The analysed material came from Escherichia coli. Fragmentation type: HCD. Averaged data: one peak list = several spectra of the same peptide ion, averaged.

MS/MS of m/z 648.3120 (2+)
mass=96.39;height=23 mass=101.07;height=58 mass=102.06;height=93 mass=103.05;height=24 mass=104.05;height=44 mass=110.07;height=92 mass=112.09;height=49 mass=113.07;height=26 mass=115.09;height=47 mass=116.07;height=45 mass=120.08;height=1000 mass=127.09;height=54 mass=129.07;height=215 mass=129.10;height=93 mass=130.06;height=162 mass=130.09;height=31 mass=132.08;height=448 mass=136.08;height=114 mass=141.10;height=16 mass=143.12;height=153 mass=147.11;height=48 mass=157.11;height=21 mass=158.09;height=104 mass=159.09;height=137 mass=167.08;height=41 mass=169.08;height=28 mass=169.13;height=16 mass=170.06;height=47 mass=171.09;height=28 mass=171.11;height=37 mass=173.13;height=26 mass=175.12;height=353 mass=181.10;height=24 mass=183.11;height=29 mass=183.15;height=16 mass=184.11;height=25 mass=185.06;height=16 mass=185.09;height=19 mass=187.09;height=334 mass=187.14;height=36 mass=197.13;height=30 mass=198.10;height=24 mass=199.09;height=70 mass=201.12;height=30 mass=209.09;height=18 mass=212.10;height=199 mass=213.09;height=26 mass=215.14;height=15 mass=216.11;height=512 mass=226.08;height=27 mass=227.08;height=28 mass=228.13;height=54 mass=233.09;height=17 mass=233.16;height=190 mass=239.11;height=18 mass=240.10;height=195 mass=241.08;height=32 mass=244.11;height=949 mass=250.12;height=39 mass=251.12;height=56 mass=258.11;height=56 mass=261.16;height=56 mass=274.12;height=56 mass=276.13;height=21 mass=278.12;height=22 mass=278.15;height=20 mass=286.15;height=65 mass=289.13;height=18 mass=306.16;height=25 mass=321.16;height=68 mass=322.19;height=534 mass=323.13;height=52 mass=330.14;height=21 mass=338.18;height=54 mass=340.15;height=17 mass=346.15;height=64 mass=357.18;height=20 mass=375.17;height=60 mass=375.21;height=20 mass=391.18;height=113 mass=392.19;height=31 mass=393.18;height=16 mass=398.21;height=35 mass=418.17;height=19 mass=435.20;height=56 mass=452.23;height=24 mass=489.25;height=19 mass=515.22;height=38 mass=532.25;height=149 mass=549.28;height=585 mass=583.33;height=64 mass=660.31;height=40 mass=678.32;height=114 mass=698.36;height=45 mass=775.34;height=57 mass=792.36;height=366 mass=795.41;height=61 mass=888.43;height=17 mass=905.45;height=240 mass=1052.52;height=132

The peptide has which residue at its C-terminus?
Arginine [R].

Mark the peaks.
175.12 is y1, 338.18 is y2, 452.23 is y3, 549.28 is y4, 678.32 is y5, 792.36 is y6, 905.45 is y7, 1052.52 is y8, 244.11 is b2, 391.18 is b3, 157.11 is y1-H2O, 158.09 is y1-NH3, 321.16 is y2-NH3, 435.20 is y3-NH3, 532.25 is y4-NH3, 660.31 is y5-H2O, 775.34 is y6-NH3, 888.43 is y7-NH3, 216.11 is a2, 184.11 is internal-PN-CO, 212.10 is internal-PN, 228.13 is internal-LN, 233.16 is internal-FL-CO, 250.12 is internal-NY-CO, 261.16 is internal-FL, 278.12 is internal-NY, 357.18 is internal-LNE, 375.17 is internal-PNY, 375.21 is internal-FLN, 102.06 is imm(E), 112.09 is imm(R-NH3), 120.08 is imm(F), 136.08 is imm(Y), 159.09 is imm(W)

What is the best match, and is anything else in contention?
GWFLNEPNYR
Probability: 99%

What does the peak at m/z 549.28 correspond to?
The peak at m/z 549.28 is assigned to y4, which represents the last 4 residues (PNYR), charge 1+.